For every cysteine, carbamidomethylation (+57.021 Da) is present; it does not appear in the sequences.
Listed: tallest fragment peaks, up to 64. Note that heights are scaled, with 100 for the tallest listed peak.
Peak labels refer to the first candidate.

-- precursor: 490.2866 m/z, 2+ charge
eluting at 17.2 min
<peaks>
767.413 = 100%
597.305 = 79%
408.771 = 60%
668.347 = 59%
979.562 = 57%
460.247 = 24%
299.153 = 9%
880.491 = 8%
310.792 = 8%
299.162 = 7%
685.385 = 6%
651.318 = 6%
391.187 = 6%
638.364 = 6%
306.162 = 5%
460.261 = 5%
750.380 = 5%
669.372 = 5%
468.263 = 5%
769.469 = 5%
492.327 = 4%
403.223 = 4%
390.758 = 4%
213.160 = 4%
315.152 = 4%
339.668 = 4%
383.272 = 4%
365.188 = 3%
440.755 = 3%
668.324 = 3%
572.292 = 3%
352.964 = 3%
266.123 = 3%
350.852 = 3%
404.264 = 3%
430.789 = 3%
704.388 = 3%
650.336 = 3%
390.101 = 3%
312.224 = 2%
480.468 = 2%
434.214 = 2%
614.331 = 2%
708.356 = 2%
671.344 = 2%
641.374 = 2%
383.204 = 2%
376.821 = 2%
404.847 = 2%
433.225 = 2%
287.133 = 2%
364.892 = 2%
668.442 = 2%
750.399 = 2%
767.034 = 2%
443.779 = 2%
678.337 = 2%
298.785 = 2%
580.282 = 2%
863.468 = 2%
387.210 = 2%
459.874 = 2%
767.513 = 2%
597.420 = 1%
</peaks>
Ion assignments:
403.22 y3
460.25 y4
597.31 y5
299.16 y5^2+
668.35 y6
767.41 y7
880.49 y8
440.76 y8^2+
213.16 b2
312.22 b3
383.27 b4
287.13 y2-NH3
580.28 y5-NH3
650.34 y6-H2O
651.32 y6-NH3
750.38 y7-NH3
863.47 y8-NH3
979.56 prec
266.12 internal AHG
Candidate peptides:
1) VIVAHGVRE, probability 0.99
Error: -2.5 ppm
Intensity explained: 65%
Backbone bonds with an ion: 6 of 8
Precursor neutral mass: 978.559 Da
Residues the ladder does not order: V7-E9

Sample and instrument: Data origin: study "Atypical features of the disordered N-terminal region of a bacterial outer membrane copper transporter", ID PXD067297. This one is from Caulobacter vibrioides NA1000. The sample: strain: NA1000; medium: PYE. The digesting enzyme was trypsin. The spectra were recorded on timsTOF Pro.